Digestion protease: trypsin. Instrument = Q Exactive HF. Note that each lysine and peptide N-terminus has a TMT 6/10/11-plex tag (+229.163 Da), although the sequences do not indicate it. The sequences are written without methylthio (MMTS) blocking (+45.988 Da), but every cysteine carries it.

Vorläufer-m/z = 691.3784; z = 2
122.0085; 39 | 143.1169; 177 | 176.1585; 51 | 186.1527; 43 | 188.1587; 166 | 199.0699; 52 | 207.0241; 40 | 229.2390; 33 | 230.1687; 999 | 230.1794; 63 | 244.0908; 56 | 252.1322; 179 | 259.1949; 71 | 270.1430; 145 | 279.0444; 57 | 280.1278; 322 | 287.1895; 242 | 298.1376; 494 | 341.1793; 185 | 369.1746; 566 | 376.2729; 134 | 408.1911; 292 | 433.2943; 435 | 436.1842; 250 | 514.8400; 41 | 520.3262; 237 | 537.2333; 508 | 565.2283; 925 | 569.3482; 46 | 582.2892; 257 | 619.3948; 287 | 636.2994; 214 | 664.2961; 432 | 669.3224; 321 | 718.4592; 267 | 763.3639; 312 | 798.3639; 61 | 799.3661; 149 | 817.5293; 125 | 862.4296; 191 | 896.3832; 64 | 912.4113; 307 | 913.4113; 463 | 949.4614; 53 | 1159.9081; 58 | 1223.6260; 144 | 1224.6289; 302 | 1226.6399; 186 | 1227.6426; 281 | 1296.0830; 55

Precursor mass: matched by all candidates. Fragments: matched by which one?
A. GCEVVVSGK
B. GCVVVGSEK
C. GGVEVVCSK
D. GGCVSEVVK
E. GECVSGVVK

Candidate A. b and y ions matched: 13 for A, 3 for B, 2 for C, 2 for D and 6 for E.

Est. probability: 0.99
Peaks accounted for:
376.2729: y1
433.2943: y2
520.3262: y3
619.3948: y4
718.4592: y5
817.5293: y6
287.1895: b1
436.1842: b2
565.2283: b3
664.2961: b4
763.3639: b5
862.4296: b6
949.4614: b7
259.1949: a1
408.1911: a2
537.2333: a3
636.2994: a4
279.0444: internal-CE
230.1687: tag ion